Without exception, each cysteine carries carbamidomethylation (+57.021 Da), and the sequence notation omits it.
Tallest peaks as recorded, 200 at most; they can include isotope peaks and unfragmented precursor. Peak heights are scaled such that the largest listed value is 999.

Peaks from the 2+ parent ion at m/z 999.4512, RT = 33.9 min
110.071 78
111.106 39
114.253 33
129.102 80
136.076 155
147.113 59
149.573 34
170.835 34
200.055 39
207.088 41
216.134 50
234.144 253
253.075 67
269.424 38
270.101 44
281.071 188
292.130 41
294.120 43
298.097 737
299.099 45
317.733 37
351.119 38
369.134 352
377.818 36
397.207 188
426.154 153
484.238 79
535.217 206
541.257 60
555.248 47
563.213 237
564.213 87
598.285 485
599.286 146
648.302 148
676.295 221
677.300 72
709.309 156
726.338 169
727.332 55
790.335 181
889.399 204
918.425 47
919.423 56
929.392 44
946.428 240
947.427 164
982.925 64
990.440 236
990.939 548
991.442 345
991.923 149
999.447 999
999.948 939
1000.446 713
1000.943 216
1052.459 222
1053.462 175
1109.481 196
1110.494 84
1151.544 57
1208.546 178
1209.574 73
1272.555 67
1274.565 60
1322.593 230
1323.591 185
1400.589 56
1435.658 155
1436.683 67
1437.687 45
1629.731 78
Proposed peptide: CHAGHLNGVYYQGGSYSK (secure, 99%)
PTMs: only the fixed ones; Calculated monoisotopic mass: 1996.8850 Da; Matched intensity: 90%; Bonds covered: 17 of 17; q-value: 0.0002; Source protein: Fibrinogen C-terminal domain-containing protein (FGG, A0ABI7YZQ5); Protein positions: 376-393; Order not fixed by the main ion series: none
Peak annotations:
147.113 y1
234.144 y2
397.207 y3
484.238 y4
541.257 y5
598.285 y6
726.338 y7
889.399 y8
1052.459 y9
1151.544 y10
1208.546 y11
1322.593 y12
1435.658 y13
1629.731 y15
919.423 y17++
298.097 b2
369.134 b3
426.154 b4
563.213 b5
676.295 b6
790.335 b7
946.428 b9
1109.481 b10
555.248 b10++
1272.555 b11
1400.589 b12
129.102 y1-H2O
216.134 y2-H2O
709.309 y7-NH3
351.119 b3-H2O
929.392 b9-NH3
270.101 a2
535.217 a5
648.302 a6
990.440 p-H2O++
990.939 p-NH3++
999.447 p++
292.130 YQ internal
110.071 immonium H
136.076 immonium Y
299.099 b2 M+1
564.213 b5 M+1
599.286 y6 M+1
677.300 b6 M+1
947.427 b9 M+1
991.442 p-NH3++ M+1
999.948 p++ M+1
1000.446 p++ M+2
1000.943 p++ M+3
1053.462 y9 M+1
1110.494 b10 M+1
1323.591 y12 M+1

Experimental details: Species sampled: Felis catus. Enzymatic digestion was performed using trypsin. MS2 spectra: HCD, acquired on Q Exactive.